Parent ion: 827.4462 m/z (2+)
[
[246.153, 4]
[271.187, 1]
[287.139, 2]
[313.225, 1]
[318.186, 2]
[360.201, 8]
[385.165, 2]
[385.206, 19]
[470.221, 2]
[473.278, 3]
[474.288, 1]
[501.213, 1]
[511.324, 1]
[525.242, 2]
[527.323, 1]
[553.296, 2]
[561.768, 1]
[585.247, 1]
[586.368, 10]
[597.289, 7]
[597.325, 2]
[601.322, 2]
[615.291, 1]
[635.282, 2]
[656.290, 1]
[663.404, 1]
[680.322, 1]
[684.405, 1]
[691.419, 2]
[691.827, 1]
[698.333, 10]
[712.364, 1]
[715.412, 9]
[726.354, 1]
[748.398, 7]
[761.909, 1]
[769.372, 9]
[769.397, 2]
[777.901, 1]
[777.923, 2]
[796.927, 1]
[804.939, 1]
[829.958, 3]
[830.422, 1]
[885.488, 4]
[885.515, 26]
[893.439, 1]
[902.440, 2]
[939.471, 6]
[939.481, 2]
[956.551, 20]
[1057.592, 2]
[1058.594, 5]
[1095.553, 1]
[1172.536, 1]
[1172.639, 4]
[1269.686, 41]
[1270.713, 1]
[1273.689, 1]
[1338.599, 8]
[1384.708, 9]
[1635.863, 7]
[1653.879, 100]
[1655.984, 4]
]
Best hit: VGLDPDTAGLEIINAR
Posterior probability: 99%
Calculated monoisotopic mass: 1652.8733 Da
Precursor error: +2.7 ppm
Explained intensity: 75%
Bond coverage: 12 of 15
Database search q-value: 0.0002
Organism: Caulobacter vibrioides
Measured neutral mass: 1652.878 Da
Termini: one end was not made by the enzyme
Peak annotations: {"y2": 246.153, "y3": 360.201, "b4": 385.206, "y4": 473.278, "y5": 586.368, "b6": 597.289, "b7-H2O": 680.322, "b7": 698.333, "y6": 715.412, "b8": 769.372, "y15-NH3 2+": 769.397, "y15 2+": 777.901, "y8": 885.515, "b10": 939.481, "y9": 956.551, "y10": 1057.592, "y11": 1172.639, "y12": 1269.686, "y13": 1384.708, "precursor": 1653.879}

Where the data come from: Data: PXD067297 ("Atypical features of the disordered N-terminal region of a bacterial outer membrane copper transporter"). Sample: Caulobacter vibrioides NA1000. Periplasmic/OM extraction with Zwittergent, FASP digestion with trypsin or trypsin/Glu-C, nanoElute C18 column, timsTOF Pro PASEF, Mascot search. enzyme=trypsin. Mass spectrometer used: timsTOF Pro.